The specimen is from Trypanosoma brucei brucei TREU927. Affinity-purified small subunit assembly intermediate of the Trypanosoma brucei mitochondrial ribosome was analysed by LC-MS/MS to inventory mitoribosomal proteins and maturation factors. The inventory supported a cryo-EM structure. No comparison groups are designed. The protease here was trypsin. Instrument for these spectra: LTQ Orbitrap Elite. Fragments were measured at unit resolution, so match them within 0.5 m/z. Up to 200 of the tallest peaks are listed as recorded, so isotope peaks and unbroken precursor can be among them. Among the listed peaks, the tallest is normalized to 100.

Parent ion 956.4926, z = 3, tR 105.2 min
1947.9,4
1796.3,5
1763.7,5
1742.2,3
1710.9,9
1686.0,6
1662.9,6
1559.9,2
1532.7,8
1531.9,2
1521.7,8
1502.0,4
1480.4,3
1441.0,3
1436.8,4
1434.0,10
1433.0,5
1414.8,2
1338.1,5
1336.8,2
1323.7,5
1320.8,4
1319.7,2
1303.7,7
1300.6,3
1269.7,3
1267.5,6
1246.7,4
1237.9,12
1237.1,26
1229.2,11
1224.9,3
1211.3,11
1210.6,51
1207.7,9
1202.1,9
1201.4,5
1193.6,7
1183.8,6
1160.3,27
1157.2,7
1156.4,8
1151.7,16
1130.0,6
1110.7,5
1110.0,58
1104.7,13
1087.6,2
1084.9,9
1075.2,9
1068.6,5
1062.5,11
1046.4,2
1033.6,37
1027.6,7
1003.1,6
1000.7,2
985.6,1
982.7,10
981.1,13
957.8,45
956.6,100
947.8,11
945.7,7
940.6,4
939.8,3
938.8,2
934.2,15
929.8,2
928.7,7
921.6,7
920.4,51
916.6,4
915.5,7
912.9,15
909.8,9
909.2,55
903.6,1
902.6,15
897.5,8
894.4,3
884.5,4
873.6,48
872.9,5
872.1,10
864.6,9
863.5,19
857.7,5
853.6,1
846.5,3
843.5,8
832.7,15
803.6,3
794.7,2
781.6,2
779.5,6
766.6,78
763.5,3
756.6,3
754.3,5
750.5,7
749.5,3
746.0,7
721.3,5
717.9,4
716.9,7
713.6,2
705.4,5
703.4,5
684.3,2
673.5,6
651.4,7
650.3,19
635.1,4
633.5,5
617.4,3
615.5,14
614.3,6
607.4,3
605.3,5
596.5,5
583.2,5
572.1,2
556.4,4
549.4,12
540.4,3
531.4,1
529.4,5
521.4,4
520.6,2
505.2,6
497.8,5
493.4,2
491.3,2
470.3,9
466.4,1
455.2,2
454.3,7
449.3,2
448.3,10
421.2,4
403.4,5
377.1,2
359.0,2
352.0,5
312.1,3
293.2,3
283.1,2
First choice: [-17.0265]-QTHVAPTPLVLEYVMTALGNVTTADSR (firm, 99%)
Modified residues: cyclisation to pyroglutamate on the N-terminus
Theoretical neutral mass: 2866.4535 Da
Error: +0.9 ppm
Intensity explained: 43%
Backbone bonds with an ion: 15 of 26
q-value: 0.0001
Order not shown by the fragments: Q1-P6, T7-V10, L11-E12, A24-D25, S26-R27
Assigned peaks:
- 448.3: y4
- 549.4: y5
- 617.4: b6
- 650.3: y6
- 651.4: y6 isotope
- 716.9: b13(2+)
- 749.5: y7
- 766.6: b14(2+)
- 846.5: y8-NH3
- 863.5: y8
- 873.6: b16-H2O(2+)
- 902.6: y9-H2O
- 903.6: y9-H2O isotope
- 909.2: b17-H2O(2+)
- 920.4: y9
- 1003.1: b19(2+)
- 1027.6: b10
- 1033.6: y10
- 1087.6: y11-NH3
- 1104.7: y11
- 1110.0: b21(2+)
- 1160.3: b22(2+)
- 1210.6: b23(2+) or y23(2+)
- 1237.1: b24-H2O(2+)
- 1269.7: b12
- 1303.7: b25(2+)
- 1336.8: y13
- 1414.8: b13-H2O
- 1531.9: b14
- 1662.9: b15
- 1710.9: y16-NH3